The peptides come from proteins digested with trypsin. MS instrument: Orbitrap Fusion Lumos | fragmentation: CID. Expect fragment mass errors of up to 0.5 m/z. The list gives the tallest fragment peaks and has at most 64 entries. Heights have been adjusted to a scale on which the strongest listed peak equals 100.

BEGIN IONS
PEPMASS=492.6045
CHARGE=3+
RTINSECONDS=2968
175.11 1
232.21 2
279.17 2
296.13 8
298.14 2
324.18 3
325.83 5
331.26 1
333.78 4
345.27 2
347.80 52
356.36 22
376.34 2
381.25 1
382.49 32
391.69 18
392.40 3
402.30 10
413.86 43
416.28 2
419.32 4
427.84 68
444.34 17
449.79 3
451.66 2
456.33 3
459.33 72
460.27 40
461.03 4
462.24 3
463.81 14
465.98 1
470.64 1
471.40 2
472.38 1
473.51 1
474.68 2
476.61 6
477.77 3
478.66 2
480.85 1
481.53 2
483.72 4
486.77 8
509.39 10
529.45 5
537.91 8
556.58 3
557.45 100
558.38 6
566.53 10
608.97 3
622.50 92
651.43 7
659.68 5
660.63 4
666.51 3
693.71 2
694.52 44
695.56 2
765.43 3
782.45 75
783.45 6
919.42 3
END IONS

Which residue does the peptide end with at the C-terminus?
Residue: arginine (R).

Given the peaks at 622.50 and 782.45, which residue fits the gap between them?
Here the gap is 159.95, a match for cysteine (C) with carbamidomethylation with its residue mass of 160.03.

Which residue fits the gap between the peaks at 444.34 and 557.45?
A residue mass of 113.08, that of leucine or isoleucine (L/I), matches the observed gap of 113.11.

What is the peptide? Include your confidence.
[+229.1629]-TLIHC[+57.0215]YGGLGR [0.99]

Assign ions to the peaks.
232.21 y2, 331.26 b1, 345.27 y3, 347.80 b4++, 391.69 y7++, 402.30 y4, 427.84 b5++, 444.34 b2, 459.33 y5, 486.77 precursor-H2O+++, 509.39 b6++, 529.45 a3, 537.91 b7++, 557.45 b3, 558.38 b3 iso1, 566.53 b8++, 622.50 y6, 651.43 b10++, 666.51 a4, 694.52 b4, 695.56 b4 iso1, 765.43 y7-NH3, 782.45 y7, 783.45 y7 iso1, 919.42 y8

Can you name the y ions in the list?
y2, y3, y4, y5, y6, y7 and y8.

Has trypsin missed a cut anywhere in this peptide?
None were missed.